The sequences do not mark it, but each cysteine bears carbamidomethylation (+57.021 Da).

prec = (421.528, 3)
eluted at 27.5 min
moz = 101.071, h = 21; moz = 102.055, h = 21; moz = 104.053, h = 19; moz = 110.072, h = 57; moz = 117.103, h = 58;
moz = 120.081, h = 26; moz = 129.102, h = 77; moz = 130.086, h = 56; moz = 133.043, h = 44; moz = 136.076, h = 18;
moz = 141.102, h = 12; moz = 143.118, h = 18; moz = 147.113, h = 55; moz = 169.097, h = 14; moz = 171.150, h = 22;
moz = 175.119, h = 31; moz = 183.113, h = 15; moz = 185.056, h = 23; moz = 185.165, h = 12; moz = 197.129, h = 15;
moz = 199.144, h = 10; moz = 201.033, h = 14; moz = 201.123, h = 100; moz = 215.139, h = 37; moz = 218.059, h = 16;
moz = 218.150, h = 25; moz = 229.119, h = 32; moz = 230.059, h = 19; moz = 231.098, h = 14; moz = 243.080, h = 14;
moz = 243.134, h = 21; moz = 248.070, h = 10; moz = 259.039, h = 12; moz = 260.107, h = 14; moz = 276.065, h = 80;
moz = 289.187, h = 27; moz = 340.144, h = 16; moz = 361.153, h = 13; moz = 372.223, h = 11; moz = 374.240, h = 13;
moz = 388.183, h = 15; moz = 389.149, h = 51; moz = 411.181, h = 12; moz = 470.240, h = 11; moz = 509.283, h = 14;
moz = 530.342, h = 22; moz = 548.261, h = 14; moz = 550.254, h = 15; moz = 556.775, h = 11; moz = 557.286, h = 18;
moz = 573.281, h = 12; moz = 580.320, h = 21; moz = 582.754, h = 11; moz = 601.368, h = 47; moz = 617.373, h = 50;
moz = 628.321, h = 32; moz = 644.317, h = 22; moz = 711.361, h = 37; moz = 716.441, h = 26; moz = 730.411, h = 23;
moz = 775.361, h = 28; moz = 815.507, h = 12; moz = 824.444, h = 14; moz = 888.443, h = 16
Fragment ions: y1 +K = 147.11, y2 +A = 218.15, y3 +A = 289.19, y5 +HM[Oxidation] = 573.28, y6 +A = 644.32, y7 +M = 775.36, y7 2+ = 388.18, y8 +L = 888.44, b2 +VC = 260.11, y1-H2O = 129.10, y1-NH3 = 130.09, y2-NH3 = 201.12, y4-CH4SO = 372.22, y5-CH4SO = 509.28, y6-CH4SO = 580.32, y7-CH4SO = 711.36, y8-CH4SO = 824.44, int(MAH) = 340.14, int(CDL) = 389.15, immonium M = 104.05, immonium H = 110.07, immonium C(cam) = 133.04
Ranking:
* VCDLMAHM[Oxidation]AAK (0.65)
* VCDLM[Oxidation]AHMAAK (0.35)

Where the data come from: The sample originates from Dicentrarchus labrax. Recorded for this sample: material: liver; time: 85 days of feeding. The peptides result from digestion with trypsin. Source instrument: Q Exactive.